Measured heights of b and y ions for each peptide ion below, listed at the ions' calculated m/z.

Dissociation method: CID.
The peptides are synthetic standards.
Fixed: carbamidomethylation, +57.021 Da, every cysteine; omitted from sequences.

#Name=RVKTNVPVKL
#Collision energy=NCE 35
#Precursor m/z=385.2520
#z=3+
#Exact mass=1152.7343
Mass	Abundance	ion
128.592	31	b2++
132.102	15	y1
228.663	12	y4++
243.163	3	b4++
256.177	11	b2
260.197	15	y2
278.197	4	y5++
300.185	4	b5++
335.218	2	y6++
349.719	29	b6++
359.265	3	y3
385.742	2	y7++
398.245	14	b7++
447.780	100	b8++
449.790	2	y8++
456.318	90	y4
485.319	6	b4
499.324	3	y9++
511.827	85	b9++
555.386	7	y5
599.362	2	b5
669.429	1	y6
698.431	16	b6
894.552	8	b8

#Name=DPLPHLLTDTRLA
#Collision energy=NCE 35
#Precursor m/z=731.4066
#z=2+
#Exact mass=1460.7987
Mass	Abundance	ion
326.171	1	b3
460.288	18	y4
520.298	5	y9++
560.283	4	b5
568.825	43	y10++
575.315	3	y5
625.367	6	y11++
630.341	3	b11++
673.367	2	b6
673.893	100	y12++
676.362	5	y6
686.883	4	b12++
786.451	2	b7
789.446	7	y7
887.499	6	b8
902.531	5	y8
1002.525	9	b9
1039.589	3	y9
1136.642	12	y10

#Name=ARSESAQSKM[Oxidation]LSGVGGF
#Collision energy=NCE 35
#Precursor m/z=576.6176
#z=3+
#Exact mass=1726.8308
Mass	Abundance	ion
166.086	3	y1
223.108	2	y2
280.129	10	y3
379.198	2	y4
436.219	4	y5
523.251	4	y6
602.289	1	b6
603.301	8	b11++
646.817	7	b12++
675.328	4	b13++
724.862	100	b14++
730.348	1	b7
753.372	10	b15++
781.883	36	b16++
783.371	7	y8

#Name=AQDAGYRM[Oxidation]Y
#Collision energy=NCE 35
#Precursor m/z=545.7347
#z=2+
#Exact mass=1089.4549
Mass	Abundance	ion
182.081	3	y1
200.103	21	b2
315.130	22	b3
329.117	8	y2
386.167	16	b4
443.188	5	b5
446.187	4	y7++
455.198	33	b8++
485.218	27	y3
510.216	16	y8++
606.252	9	b6
648.281	10	y4
705.302	50	y5
762.353	5	b7
776.340	24	y6
891.367	100	y7
909.388	3	b8

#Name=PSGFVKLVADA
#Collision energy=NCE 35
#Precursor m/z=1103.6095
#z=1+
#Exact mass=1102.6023
Mass	Abundance	ion
389.182	5	b4
488.271	14	y5
616.366	27	y6
715.435	8	y7
729.429	29	b7
828.498	97	b8
862.503	1	y8
899.535	72	b9
919.525	5	y9
1006.557	1	y10
1014.562	100	b10

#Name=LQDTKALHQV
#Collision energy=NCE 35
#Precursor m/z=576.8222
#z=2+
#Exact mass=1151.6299
Mass	Abundance	ion
242.150	13	b2
246.145	5	y2
284.166	1	y5++
329.182	3	b6++
357.177	9	b3
383.204	13	y3
454.253	10	b8++
456.251	7	y8++
458.225	20	b4
496.288	5	y4
518.283	78	b9++
520.280	17	y9++
567.325	100	y5
586.320	2	b5
657.357	5	b6
695.420	6	y6
770.441	15	b7
796.468	13	y7
907.500	28	b8
911.495	41	y8

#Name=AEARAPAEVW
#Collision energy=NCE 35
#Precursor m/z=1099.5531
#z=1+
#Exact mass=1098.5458
Mass	Abundance	ion
428.225	5	b4
499.262	3	b5
596.315	7	b6
601.298	4	y5
667.352	3	b7
672.335	2	y6
796.395	25	b8
828.436	1	y7
895.463	8	b9
899.473	100	y8

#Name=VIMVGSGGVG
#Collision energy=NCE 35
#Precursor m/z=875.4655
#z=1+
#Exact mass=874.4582
Mass	Abundance	ion
433.204	4	y6
443.269	2	b4
500.290	2	b5
532.273	8	y7
587.322	2	b6
644.344	5	b7
663.313	11	y8
701.365	16	b8
800.433	100	b9

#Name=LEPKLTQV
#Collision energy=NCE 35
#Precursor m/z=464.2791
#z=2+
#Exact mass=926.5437
Mass	Abundance	ion
234.644	1	b4++
243.134	47	b2
246.145	5	y2
341.710	1	b6++
343.216	22	y6++
347.193	6	y3
405.740	46	b7++
407.737	9	y7++
682.413	8	b6
685.424	100	y6
810.472	8	b7
814.467	9	y7

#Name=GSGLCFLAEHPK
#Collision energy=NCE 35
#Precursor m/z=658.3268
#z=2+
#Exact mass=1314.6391
Mass	Abundance	ion
244.166	29	y2
315.166	9	b4
381.224	25	y3
421.232	4	y7++
475.197	10	b5
501.247	31	y8++
510.267	26	y4
536.748	1	b10++
557.789	18	y9++
581.304	96	y5
585.274	3	b11++
586.300	52	y10++
622.265	14	b6
629.816	15	y11++
694.388	63	y6
735.349	13	b7
806.387	7	b8
841.457	88	y7
935.429	14	b9
1001.487	100	y8
1072.488	70	b10
1114.571	2	y9
1169.541	3	b11
1171.593	3	y10

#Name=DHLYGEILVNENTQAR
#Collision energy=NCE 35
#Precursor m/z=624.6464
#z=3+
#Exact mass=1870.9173
Mass	Abundance	ion
246.156	12	y2
253.093	2	b2
358.156	3	b6++
359.678	3	y6++
366.177	2	b3
374.215	7	y3
414.698	6	b7++
416.699	19	y7++
466.233	20	y8++
471.240	64	b8++
475.262	13	y4
520.774	100	b9++
522.775	10	y9++
529.241	2	b4
577.796	11	b10++
579.317	7	y10++
586.262	3	b5
589.305	36	y5
642.317	36	b11++
643.839	6	y11++
672.349	1	y12++
699.338	10	b12++
715.305	8	b6
718.348	20	y6
749.862	16	b13++
810.423	4	y14++
813.892	40	b14++
828.389	38	b7
832.391	71	y7
849.410	22	b15++
931.459	12	y8
941.473	56	b8
1040.541	20	b9
1044.543	1	y9
1154.584	2	b10

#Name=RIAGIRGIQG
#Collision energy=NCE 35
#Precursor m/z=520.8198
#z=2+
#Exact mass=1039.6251
Mass	Abundance	ion
204.098	13	y2
270.192	4	b2
317.182	2	y3
334.222	38	b6++
341.230	10	b3
362.732	16	b7++
374.203	4	y4
398.251	11	b4
419.275	20	b8++
442.769	2	y9++
483.304	100	b9++
530.305	5	y5
643.389	4	y6
667.436	5	b6
700.410	17	y7
771.447	71	y8
837.542	3	b8
884.531	70	y9

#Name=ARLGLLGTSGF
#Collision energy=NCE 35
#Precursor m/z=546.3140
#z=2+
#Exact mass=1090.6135
Mass	Abundance	ion
166.086	21	y1
223.108	29	y2
228.146	14	b2
310.140	30	y3
312.713	2	b6++
341.230	5	b3
391.748	2	b8++
398.251	8	b4
411.187	12	y4
435.264	4	b9++
463.775	16	b10++
468.209	50	y5
510.795	2	y10++
511.335	49	b5
581.293	37	y6
624.419	100	b6
681.441	24	b7
694.377	4	y7
751.398	4	y8
782.488	61	b8
864.483	22	y9
869.520	54	b9
926.542	38	b10

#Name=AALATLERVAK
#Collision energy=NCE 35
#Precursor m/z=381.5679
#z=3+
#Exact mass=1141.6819
Mass	Abundance	ion
143.081	6	b2
256.166	2	b3
358.227	2	y6++
408.751	6	y7++
444.269	15	y8++
500.811	100	y9++
536.330	6	y10++